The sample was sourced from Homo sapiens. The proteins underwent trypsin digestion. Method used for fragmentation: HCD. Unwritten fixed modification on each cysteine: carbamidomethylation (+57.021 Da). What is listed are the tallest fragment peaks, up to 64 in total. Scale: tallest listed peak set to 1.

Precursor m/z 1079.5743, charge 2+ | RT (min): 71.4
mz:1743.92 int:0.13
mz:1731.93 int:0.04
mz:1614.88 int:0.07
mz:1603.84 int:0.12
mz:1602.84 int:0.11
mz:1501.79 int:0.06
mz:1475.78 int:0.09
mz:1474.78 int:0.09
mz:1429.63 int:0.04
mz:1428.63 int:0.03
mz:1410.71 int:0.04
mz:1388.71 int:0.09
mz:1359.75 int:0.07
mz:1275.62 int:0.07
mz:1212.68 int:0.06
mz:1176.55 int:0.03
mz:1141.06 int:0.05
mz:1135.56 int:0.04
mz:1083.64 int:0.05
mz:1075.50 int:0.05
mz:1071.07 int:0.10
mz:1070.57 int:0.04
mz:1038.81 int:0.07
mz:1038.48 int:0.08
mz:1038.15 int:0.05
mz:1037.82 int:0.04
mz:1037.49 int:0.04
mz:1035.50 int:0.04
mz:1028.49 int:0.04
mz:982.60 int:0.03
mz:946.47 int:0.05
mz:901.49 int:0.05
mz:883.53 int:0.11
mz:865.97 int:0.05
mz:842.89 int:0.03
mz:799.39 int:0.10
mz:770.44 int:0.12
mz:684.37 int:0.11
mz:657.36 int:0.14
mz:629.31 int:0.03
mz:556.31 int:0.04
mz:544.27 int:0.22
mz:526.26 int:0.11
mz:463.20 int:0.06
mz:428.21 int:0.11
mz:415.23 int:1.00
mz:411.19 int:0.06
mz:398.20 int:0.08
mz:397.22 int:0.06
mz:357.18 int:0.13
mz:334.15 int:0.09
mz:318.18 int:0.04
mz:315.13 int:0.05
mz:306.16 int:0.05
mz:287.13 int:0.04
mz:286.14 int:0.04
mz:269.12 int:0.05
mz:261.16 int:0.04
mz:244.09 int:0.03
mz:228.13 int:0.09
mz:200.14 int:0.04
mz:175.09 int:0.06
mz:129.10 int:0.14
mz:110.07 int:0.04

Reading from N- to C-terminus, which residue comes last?
Lysine, K.

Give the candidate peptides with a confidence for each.
LNEAKQDFETVLLLEPGNK
How sure: 99%

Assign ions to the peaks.
* 261.16 = y2
* 318.18 = y3
* 415.23 = y4
* 544.27 = y5
* 657.36 = y6
* 770.44 = y7
* 883.53 = y8
* 982.60 = y9
* 1083.64 = y10
* 1212.68 = y11
* 1359.75 = y12
* 1474.78 = y13
* 1602.84 = y14
* 865.97 = y15^2
* 901.49 = y16^2
* 228.13 = b2
* 357.18 = b3
* 428.21 = b4
* 556.31 = b5
* 684.37 = b6
* 799.39 = b7
* 946.47 = b8
* 1075.50 = b9
* 1176.55 = b10
* 1275.62 = b11
* 1388.71 = b12
* 1501.79 = b13
* 1614.88 = b14
* 1743.92 = b15
* 129.10 = y1-18
* 397.22 = y4-18
* 398.20 = y4-17
* 526.26 = y5-18
* 411.19 = b4-17
* 629.31 = b11-18^2
* 200.14 = a2
* 1070.57 = prec-18^2
* 1071.07 = prec-17^2
* 244.09 = int. NE
* 269.12 = int. PGN
* 315.13 = int. NEA
* 1475.78 = y13+i
* 1603.84 = y14+i

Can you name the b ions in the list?
b2, b3, b4, b5, b6, b7, b8, b9, b10, b11, b12, b13, b14 and b15.

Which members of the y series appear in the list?
y2, y3, y4, y5, y6, y7, y8, y9, y10, y11, y12, y13, y14, y15 and y16.